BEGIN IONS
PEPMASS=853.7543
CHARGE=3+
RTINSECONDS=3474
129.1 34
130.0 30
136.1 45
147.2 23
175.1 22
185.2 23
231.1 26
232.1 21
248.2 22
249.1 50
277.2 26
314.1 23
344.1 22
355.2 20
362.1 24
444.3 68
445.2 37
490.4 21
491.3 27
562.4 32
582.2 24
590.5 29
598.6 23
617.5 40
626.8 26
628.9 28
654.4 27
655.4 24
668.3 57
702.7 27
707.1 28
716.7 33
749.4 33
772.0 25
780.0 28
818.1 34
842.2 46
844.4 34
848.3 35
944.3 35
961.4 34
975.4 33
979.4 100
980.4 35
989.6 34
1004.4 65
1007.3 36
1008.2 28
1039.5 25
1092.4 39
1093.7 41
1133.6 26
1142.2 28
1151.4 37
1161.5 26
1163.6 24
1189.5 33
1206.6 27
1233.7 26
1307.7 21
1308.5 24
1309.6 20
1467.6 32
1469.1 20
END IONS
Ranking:
  LYEERIAEFTTNLTEEEEKSK | almost certain
Elemental formula: C111H175N27O42; Monoisotopic mass: 2558.2388 Da; Error: +0.9 ppm; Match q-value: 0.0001; Precursor neutral mass: 2558.241 Da; Residues whose order the peaks leave open: L1-Y2, E3-A7, T14-E15
Annotated peaks:
  147.2 y1 +K
  362.1 y3 +KS
  491.3 y4 +E
  749.4 y6 +EE
  979.4 y8 +TE
  490.4 y8 2+
  1092.4 y9 +L
  1206.6 y10 +N
  1307.7 y11 +T
  654.4 y11 2+
  562.4 y14 3+ +EFT
  1142.2 y19 2+
  277.2 b2 +LY
  1004.4 b8
  1151.4 b9 +F
  626.8 b10 2+ +T
  1467.6 b12 +TN
  1163.6 b19 2+
  129.1 y1-H2O
  344.1 y3-H2O
  668.3 b11-H2O 2+
  249.1 a2
  136.1 Imm-Y
  980.4 y8 isotope

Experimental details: The sample comes from Xenopus laevis. The sample: material: egg extract; extract: biotinylated H3.3 N-terminal tail peptide pull-down, streptavidin beads. The protease used was trypsin. Setup: Orbitrap Fusion, HCD. Low-resolution MS/MS; allow 0.5 m/z on fragment masses.